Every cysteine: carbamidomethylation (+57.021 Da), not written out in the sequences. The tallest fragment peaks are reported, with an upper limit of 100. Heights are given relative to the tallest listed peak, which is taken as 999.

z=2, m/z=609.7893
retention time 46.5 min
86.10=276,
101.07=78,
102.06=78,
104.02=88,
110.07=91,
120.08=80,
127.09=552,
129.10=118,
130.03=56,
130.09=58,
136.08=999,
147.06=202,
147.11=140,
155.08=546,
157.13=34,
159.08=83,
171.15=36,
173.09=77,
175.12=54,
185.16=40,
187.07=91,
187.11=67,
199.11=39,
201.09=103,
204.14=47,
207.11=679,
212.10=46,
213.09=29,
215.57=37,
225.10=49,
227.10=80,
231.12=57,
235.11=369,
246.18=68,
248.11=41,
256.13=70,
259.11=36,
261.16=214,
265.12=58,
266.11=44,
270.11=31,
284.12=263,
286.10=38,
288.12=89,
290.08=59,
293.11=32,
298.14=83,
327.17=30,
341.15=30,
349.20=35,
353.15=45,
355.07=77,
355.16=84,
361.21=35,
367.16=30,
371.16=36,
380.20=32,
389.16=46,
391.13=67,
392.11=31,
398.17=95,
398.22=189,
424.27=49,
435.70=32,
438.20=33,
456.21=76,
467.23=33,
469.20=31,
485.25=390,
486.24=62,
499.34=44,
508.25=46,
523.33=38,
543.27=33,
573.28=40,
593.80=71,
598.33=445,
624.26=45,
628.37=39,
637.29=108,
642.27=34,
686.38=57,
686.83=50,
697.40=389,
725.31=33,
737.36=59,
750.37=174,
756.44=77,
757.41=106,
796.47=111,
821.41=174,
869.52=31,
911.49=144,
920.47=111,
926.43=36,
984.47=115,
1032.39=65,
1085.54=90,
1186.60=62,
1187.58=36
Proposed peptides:
1) AYYAIEM(ox)DVK - 0.99
PTMs: oxidation on M7; Chemical formula: C55H83N11O18S; Mass error: +0.2 ppm; Protein match: START domain-containing protein (Esi_0006_0149, D8LQJ8); Stretches of unproven order: A1-Y2
Annotation: {"y1": 147.11, "y2": 246.18, "y3": 361.21, "y4": 508.25, "y5": 637.29, "y6": 750.37, "y7": 821.41, "y8": 984.47, "b2": 235.11, "b3": 398.17, "b4": 469.20, "y1-H2O": 129.10, "y1-NH3": 130.09, "y6-CH4SO": 686.38, "y7-CH4SO": 757.41, "y8-CH4SO": 920.47, "a2": 207.11, "internal EM(ox)D": 392.11, "immonium L/I": 86.10, "immonium E": 102.06, "immonium Y": 136.08}

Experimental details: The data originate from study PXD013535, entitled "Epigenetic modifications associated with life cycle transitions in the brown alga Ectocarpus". The specimen is from Ectocarpus siliculosus. The sample: strain: Ec32; material: histones from isolated nuclei; extract: acid-extracted histones, SDS-PAGE gel band, protease digest. enzyme=trypsin. The spectra come from Q Exactive HF-X, and fragmentation was by HCD.